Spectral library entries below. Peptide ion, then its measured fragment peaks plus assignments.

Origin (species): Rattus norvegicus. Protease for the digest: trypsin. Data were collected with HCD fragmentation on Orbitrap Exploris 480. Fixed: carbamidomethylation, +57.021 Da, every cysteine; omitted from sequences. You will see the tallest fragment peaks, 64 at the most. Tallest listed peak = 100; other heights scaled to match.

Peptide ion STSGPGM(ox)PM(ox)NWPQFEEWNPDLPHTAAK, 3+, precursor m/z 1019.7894
115.086[5]
120.081[8] (imm F)
130.065[8]
147.113[5] (y1)
159.092[31] (imm W)
226.118[14] (int. PQ)
235.119[5] (int. PH)
245.096[7] (int. M(ox)P)
277.118[5] (int. FE)
284.103[5]
302.119[5] (int. PGM(ox))
359.139[12] (int. PM(ox)N)
390.236[12] (y4)
406.163[6] (int. FEE)
428.161[9]
446.169[6]
469.199[5] (b6-H2O)
475.260[15] (y9^2)
478.241[7] (int. PHTAA)
502.233[10] (int. PQFE)
515.254[5]
517.221[14]
527.296[8] (y5)
542.258[5]
545.218[13] (int. PM(ox)NW)
570.247[9]
598.226[12]
606.342[8] (y6-H2O)
616.236[18] (b7-H2O)
624.346[73] (y6)
631.261[11]
632.278[5]
634.252[16] (b7)
737.429[28] (y7)
803.404[8]
817.358[7] (int. PQFEEW)
846.328[5]
852.461[9] (y8)
886.353[5]
931.426[8]
932.432[9]
940.458[11] (y16^2)
949.510[100] (y9)
992.392[7] (b10)
1045.550[6] (y10-H2O)
1063.556[28] (y10)
1114.464[10] (b11-CH4SO)
1161.452[7] (b11-NH3)
1175.507[6]
1178.454[19] (b11)
1179.477[9]
1180.505[6]
1187.563[24]
1212.555[7] (y20^2)
1213.063[14] (y20^2 isotope)
1249.639[15] (y11)
1295.115[12]
1378.697[10] (y12)
1388.149[6]
1507.741[7] (y13)
1508.720[6]
1654.814[5] (y14)
1655.808[5] (y14 isotope)
1879.918[8] (y16)
Certainty: almost certain, 98%

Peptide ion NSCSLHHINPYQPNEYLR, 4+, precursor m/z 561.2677
120.081[13]
129.102[19]
130.086[12]
136.076[42] (imm Y)
143.117[15]
171.113[33]
175.119[19] (y1)
185.165[14]
213.088[14]
218.149[18]
230.115[10]
233.128[13]
284.198[46]
288.203[13] (y2)
331.236[11]
389.184[13] (int. PYQ)
391.130[27]
396.207[21] (y6^2)
433.240[12]
444.314[9]
451.266[21] (y3)
469.309[9]
485.845[8]
497.280[12]
523.731[18] (b9-NH3^2)
532.240[82] (b9^2)
535.237[12]
543.782[9]
552.289[25]
552.783[100]
555.210[8]
573.363[30]
576.209[21]
580.311[24] (y4)
580.768[32] (b10^2)
581.285[17] (y9-H2O^2)
648.297[19]
652.416[28]
675.271[14]
677.324[13] (y5-NH3)
684.385[13]
694.352[20] (y5)
701.422[12]
702.401[27]
705.324[22]
723.446[13]
734.402[13]
739.268[39]
774.352[49]
791.401[67] (y6)
792.415[31]
836.355[12] (b7)
838.343[10]
846.433[22]
865.473[43]
887.419[21]
893.459[12]
951.433[13]
1063.478[32] (b9)
1618.853[10]
1885.159[10]
2134.997[9]
2255.599[9]
2309.152[11]
Certainty: almost certain, 99%

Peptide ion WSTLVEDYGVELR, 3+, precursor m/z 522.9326
136.076[32] (imm Y)
146.730[7]
221.129[27]
227.066[8]
232.448[7]
288.204[18] (y2)
337.930[7]
357.153[11] (b3-H2O)
417.244[36] (y3)
516.315[26] (y4)
573.337[100] (y5)
587.327[9] (b5)
649.319[11]
736.397[29] (y6)
796.383[33]
851.430[19] (y7)
852.421[14]
Certainty: almost certain, 99%

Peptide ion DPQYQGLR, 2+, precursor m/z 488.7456
110.071[26]
120.080[42]
127.050[12]
129.102[9]
130.087[4]
133.043[4]
136.076[10] (imm Y)
143.118[27]
147.113[6]
158.093[5] (y1-NH3)
169.097[4]
171.113[16]
173.056[5]
175.119[14] (y1)
176.107[7]
185.092[17] (a2)
187.108[8]
195.077[7] (b2-H2O)
213.088[8] (b2)
221.129[5]
226.119[10]
230.114[6]
245.125[5]
247.108[6]
260.197[5]
262.154[5]
292.132[5]
306.108[8]
341.149[6] (b3)
345.223[22] (y3)
349.206[13]
373.697[6]
375.234[4]
422.719[8] (y7-NH3^2)
431.233[9] (y7^2)
444.253[6]
456.255[14] (y4-NH3)
462.267[21]
462.717[6]
471.230[7]
473.282[32] (y4)
483.267[6]
519.315[4]
520.318[6]
559.328[5]
590.354[15]
591.357[20]
614.301[4]
630.290[5]
636.346[100] (y5)
647.384[7]
671.327[4]
705.379[15]
706.379[37]
715.355[10]
746.393[6]
747.379[37] (y6-NH3)
764.403[52] (y6)
775.439[6]
804.457[14]
805.446[50]
806.459[14]
861.439[4]
876.482[14]
Certainty: almost certain, 99%

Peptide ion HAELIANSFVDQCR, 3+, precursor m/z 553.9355
110.071[17] (imm H)
120.081[31] (imm F)
129.103[10]
143.118[19]
147.076[10]
156.077[7]
171.112[9]
175.119[27] (y1)
199.181[99]
209.103[10] (b2)
215.139[14]
218.114[8]
227.176[58]
243.134[22]
288.204[15]
298.141[9]
300.156[24]
338.145[12] (b3)
385.247[9]
388.220[15]
409.716[10] (b8-H2O^2)
451.229[33] (b4)
463.210[25] (y3)
467.258[11]
510.771[54]
519.612[10]
534.807[7]
539.304[39]
557.303[20]
564.312[38] (b5)
567.315[9]
578.231[55] (y4)
594.642[11]
595.823[90]
599.988[40]
600.654[37]
633.011[46]
635.347[27] (b6)
638.379[36]
639.373[13]
651.339[36]
660.346[63]
670.716[9]
677.303[69] (y5)
716.882[47]
717.388[48]
749.401[16] (b7)
750.387[8]
770.392[9]
770.898[11]
773.438[10]
775.427[63]
814.417[24]
815.403[7]
818.416[15] (b8-H2O)
824.371[18] (y6)
827.439[8]
836.432[19] (b8)
846.458[22]
890.965[9]
911.416[9] (y7)
933.502[41]
1020.532[100]
1190.637[20]
Certainty: almost certain, 99%